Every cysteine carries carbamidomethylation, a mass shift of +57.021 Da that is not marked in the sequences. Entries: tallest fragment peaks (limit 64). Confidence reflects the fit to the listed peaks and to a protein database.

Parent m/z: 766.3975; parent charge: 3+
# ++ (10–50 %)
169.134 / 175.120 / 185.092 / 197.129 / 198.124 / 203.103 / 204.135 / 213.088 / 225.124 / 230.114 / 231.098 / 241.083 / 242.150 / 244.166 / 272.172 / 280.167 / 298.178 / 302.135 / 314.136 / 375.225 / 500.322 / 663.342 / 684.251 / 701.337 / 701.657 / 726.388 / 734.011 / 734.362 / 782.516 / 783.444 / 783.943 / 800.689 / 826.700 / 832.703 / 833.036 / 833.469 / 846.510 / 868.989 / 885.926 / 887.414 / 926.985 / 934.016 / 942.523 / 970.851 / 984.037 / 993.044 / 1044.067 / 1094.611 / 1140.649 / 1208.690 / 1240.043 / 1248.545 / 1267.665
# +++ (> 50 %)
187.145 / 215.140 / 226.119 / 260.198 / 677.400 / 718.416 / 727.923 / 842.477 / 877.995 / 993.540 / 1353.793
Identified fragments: 260.198: y_2+ +LK | 375.225: y_3+ +D | 718.416: y_6+ +PVF | 846.510: y_7+ +K | 726.388: y_12++ | 926.985: y_16++ | 215.140: b_2+ +LT | 1353.793: y_12-H3PO4+ | 677.400: y_12-H3PO4++ | 727.923: y_13-H3PO4++ | 842.477: y_15-H3PO4++ | 877.995: y_16-H3PO4++ | 942.523: y_17-H3PO4++ | 993.044: y_18-H3PO4++ | 197.129: b_2-H2O+ | 298.178: b_3-H2O+ | 187.145: a_2+ | 185.092: internal TT-H2O | 203.103: internal TT | 213.088: internal TE-H2O | 230.114: internal TQ | 231.098: internal TE | 302.135: internal TEA | 734.362: internal PVS[+79.9663]NKK | 993.540: y_18-H3PO4++ isotope
ID: LTTEATQTPVS[+79.9663]NKKPVFDLK, probability 99%
Molecular formula: C99H166N25O35P
Bonds covered: 7 of 19
Observed mass: 2296.171 Da
Residues the ladder does not order: L1-T2, T3-E4, A5-T8, P9-K13, P15-F17, L19-K20

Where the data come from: The study's record names Saccharomyces cerevisiae and Homo sapiens. Sample details: extract: phosphopeptides (Fe(III)-IMAC enrichment). The instrument was Orbitrap Fusion Lumos.